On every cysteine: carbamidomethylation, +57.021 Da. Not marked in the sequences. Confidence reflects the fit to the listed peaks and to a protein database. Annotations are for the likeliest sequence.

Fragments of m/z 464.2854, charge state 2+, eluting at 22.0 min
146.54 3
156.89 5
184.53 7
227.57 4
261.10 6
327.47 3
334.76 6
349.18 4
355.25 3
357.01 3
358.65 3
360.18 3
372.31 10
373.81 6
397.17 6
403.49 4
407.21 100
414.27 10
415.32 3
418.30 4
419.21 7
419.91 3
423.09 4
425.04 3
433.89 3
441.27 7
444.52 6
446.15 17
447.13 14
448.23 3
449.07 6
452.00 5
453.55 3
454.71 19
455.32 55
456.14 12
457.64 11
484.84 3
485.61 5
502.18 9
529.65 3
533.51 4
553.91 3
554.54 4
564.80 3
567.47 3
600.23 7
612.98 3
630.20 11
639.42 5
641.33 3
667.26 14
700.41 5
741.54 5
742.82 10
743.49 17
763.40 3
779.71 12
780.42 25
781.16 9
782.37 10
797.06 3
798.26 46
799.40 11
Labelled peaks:
mz,ion
261.10,y2
502.18,y4
630.20,y5
743.49,y6
372.31,y6(2+)
667.26,b6
763.40,b7-18
455.32,parent-18(2+)
Possible identities: {"ALIQQLNK": "98%"}
Formula: C41H74N12O12
Error: +1.4 ppm
Intensity explained: 20%
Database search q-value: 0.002

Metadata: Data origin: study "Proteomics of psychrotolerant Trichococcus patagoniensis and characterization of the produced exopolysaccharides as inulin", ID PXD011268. Sample from Trichococcus patagoniensis. Recorded for this sample: strain: DSM 18806T; material: cells; treatment: growth at 30 °C; extract: French press lysate, in-gel tryptic digest; fraction: gel slice b. Enzymatic digestion was performed using trypsin. The spectra come from LTQ Orbitrap, and fragmentation was by CID. Fragments were measured at unit resolution, so match them within 0.5 m/z.